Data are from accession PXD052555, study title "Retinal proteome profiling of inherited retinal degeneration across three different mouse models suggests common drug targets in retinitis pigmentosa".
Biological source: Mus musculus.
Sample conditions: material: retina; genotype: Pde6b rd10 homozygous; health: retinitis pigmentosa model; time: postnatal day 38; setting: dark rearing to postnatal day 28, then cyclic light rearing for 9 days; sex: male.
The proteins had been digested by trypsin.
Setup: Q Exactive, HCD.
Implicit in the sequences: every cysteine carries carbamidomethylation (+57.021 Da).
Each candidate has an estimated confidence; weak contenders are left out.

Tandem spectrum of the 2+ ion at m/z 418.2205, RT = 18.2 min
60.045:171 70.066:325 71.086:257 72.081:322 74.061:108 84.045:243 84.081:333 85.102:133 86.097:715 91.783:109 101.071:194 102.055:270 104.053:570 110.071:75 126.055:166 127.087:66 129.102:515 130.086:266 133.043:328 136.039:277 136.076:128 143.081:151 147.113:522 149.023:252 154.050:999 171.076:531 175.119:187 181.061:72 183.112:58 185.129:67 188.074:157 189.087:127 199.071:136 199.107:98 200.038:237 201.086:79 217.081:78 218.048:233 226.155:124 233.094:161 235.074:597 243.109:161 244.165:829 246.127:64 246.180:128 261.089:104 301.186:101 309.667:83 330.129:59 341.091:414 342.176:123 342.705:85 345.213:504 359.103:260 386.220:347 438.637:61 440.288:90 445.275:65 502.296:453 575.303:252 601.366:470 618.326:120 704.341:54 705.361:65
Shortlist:
1. SM(ox)VGGQLK (0.95)
Modified residues: oxidation on M2; Elemental formula: C34H62N10O12S; Theoretical neutral mass: 834.4269 Da; Precursor mass error: -0.6 ppm; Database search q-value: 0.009; Source protein: Complexin-3 (Cplx3, Q8R1B5); Residues whose order the peaks leave open: S1-M2, G5-L7
Peak labels: 86.097 immonium L/I | 235.074 b2 | 104.053 immonium M | 171.076 b2-CH4SO | 147.113 y1 | 129.102 y1-H2O | 601.366 y6 | 502.296 y5 | 386.220 prec-CH4SO 2+ | 84.081 immonium K-NH3 | 72.081 immonium V | 130.086 y1-NH3 | 84.045 immonium Q-NH3 | 101.071 immonium Q | 60.045 a1 | 243.109 int. GGQ | 342.176 int. VGGQ | 301.186 y6 2+ | 445.275 y4